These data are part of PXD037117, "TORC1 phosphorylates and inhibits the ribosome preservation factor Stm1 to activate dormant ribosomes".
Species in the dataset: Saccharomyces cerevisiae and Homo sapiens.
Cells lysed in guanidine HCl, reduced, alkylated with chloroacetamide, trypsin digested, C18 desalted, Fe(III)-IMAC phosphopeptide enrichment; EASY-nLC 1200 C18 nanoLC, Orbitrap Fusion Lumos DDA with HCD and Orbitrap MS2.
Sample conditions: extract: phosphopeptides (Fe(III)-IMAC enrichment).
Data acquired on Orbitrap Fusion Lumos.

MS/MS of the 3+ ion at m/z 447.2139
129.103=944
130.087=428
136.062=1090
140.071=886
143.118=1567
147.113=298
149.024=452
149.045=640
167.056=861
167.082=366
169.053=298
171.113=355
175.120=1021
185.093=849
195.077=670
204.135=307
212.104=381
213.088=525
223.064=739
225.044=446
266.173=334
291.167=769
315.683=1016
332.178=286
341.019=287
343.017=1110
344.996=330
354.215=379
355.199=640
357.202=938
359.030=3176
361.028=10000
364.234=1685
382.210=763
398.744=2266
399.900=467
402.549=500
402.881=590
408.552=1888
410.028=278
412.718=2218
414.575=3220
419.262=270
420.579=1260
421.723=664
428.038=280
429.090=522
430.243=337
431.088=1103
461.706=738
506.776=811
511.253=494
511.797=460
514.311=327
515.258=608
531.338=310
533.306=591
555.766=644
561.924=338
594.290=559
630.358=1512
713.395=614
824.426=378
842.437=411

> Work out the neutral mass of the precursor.
1338.620 Da [(m/z − 1.00728) × 3].

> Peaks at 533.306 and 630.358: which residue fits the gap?
The gap is 97.052, which matches proline (P), residue mass 97.053.

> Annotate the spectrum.
* 129.103 = y1-H2O
* 130.087 = y1-NH3
* 147.113 = y1
* 204.135 = y2
* 212.104 = b2-H2O
* 213.088 = b2-NH3
* 291.167 = y3
* 315.683 = y6^2
* 357.202 = y7-H3PO4^2
* 382.210 = b4-H2O
* 419.262 = y4
* 421.723 = y8-H3PO4^2
* 461.706 = y8-H2O^2
* 506.776 = y10-H3PO4^2
* 511.253 = b5-H2O
* 533.306 = y5
* 555.766 = y10^2
* 630.358 = y6
* 713.395 = y7-H3PO4
* 842.437 = y8-H3PO4

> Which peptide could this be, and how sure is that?
QTGIET[+79.9663]PNKSGK (secure, 99%)

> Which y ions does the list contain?
y1, y2, y3, y4, y5, y6 and y10.

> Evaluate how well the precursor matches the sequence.
By calculation the m/z is 447.2133, which means an error of +1.3 ppm.

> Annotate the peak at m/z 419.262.
Assignment for m/z 419.262: y4, i.e. the last 4 residues (KSGK), charge 1+.